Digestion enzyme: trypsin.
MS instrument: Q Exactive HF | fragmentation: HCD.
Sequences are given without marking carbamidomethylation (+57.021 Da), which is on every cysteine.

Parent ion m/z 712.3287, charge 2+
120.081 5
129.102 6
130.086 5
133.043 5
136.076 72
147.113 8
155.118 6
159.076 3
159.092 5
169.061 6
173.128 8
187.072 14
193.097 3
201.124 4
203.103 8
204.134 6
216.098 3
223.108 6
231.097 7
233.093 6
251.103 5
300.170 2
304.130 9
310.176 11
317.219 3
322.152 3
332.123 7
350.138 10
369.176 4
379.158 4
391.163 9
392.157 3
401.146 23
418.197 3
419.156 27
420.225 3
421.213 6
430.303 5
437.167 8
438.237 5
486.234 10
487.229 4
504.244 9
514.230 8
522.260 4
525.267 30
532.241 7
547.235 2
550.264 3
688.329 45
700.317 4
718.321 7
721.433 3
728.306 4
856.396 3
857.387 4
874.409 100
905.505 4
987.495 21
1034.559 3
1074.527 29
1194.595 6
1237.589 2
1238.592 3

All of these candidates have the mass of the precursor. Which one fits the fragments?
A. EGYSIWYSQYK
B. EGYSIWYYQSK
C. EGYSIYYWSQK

Answer: A
Matched b and y ions stand at 12 for A, 10 for B and 8 for C.

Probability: 99%
Fragment annotation: y1 (147.113) | y2 (310.176) | y3 (438.237) | y4 (525.267) | y5 (688.329) | y6 (874.409) | y7 (987.495) | y8 (1074.527) | y9 (1237.589) | b2 (187.072) | b3 (350.138) | b4 (437.167) | y1-H2O (129.102) | y1-NH3 (130.086) | y3-H2O (420.225) | y3-NH3 (421.213) | y6-H2O (856.396) | y6-NH3 (857.387) | b2-H2O (169.061) | b3-H2O (332.123) | b4-H2O (419.156) | b5-H2O (532.241) | b6-H2O (718.321) | a2 (159.076) | internal SI-CO (173.128) | internal SI (201.124) | internal SQ (216.098) | internal YS-CO (223.108) | internal YS-H2O (233.093) | internal YS (251.103) | internal IW (300.170) | internal YSIW (550.264) | imm. Y (136.076) | imm. W (159.092) | y9+i (1238.592)